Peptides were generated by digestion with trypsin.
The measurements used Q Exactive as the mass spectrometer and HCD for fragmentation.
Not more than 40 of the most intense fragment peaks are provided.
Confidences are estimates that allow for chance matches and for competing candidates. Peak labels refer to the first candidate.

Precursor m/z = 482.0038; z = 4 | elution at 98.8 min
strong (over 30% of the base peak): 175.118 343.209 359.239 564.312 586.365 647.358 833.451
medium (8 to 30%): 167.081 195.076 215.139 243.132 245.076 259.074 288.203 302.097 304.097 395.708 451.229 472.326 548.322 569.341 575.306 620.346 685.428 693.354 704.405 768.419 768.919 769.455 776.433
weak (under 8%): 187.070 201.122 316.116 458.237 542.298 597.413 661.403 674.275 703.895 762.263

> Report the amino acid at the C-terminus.
Arginine [R].

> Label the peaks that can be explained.
647.36 [y10++]; 175.12 [y1+]; 564.31 [y4+]; 395.71 [y6++]; 693.35 [y5+]; 451.23 [y3+]; 768.92 [y12++ M+1]; 259.07 [b2-H2O+]; 768.42 [y12++]; 703.90 [y11++]

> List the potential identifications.
EM[+15.9949]IELPLRHPELFER (confidence 0.99)

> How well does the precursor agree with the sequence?
Taking 482.0042 as the calculated m/z, the error equals -0.8 ppm.

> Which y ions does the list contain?
y1, y3, y4, y5, y6, y10, y11 and y12.

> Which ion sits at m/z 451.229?
m/z 451.229 is due to y3+, that is, the last 3 residues (FER), charge 1+.